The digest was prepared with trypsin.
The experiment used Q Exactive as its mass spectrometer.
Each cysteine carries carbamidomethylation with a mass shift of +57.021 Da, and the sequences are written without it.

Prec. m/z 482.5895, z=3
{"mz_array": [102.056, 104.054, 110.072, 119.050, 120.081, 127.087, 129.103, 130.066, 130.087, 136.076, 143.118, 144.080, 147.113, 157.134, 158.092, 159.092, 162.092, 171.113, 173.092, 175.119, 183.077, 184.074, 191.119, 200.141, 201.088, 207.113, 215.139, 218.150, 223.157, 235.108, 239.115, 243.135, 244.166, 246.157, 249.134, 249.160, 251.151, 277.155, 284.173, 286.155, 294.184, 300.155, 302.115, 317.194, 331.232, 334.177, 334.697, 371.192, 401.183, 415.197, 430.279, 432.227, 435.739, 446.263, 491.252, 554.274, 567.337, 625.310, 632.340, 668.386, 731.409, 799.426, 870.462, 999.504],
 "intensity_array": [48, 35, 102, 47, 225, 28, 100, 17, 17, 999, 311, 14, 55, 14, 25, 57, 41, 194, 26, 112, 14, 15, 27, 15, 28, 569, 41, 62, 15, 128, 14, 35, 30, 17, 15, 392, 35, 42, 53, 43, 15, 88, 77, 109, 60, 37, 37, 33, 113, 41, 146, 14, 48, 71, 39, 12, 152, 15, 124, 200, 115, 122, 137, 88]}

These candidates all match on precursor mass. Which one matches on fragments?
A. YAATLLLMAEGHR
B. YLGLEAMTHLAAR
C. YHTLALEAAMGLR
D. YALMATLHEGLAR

Option B, YLGLEAMTHLAAR. Matches among the b and y ions: 2 for A, 14 for B, 1 for C and 3 for D.

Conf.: 0.99
Assigned peaks:
| m/z | ion |
|---|---|
| 136.076 | Imm-Y |
| 249.160 | a2 |
| 143.118 | internal LG-CO |
| 668.386 | y6 |
| 171.113 | internal LG |
| 567.337 | y5 |
| 430.279 | y4 |
| 870.462 | y8 |
| 799.426 | y7 |
| 175.119 | y1 |
| 317.194 | y3 |
| 110.072 | Imm-H |
| 999.504 | y9 |
| 300.155 | internal GLE |
| 284.173 | y5^2+ |
| 102.056 | Imm-E |
| 435.739 | y8^2+ |
| 277.155 | b2 |
| 215.139 | internal LE-CO |
| 491.252 | y9-H2O^2+ |
| 334.177 | b3 |
| 334.697 | y6^2+ |
| 104.054 | Imm-M |
| 251.151 | internal HL |
| 243.135 | internal LE |
| 371.192 | internal GLEA |
| 201.088 | internal EA |
| 173.092 | internal EA-CO |
| 158.092 | y1-NH3 |
| 246.157 | y2 |
| 223.157 | internal HL-CO |
| 183.077 | internal EA-H2O |
| 239.115 | internal TH |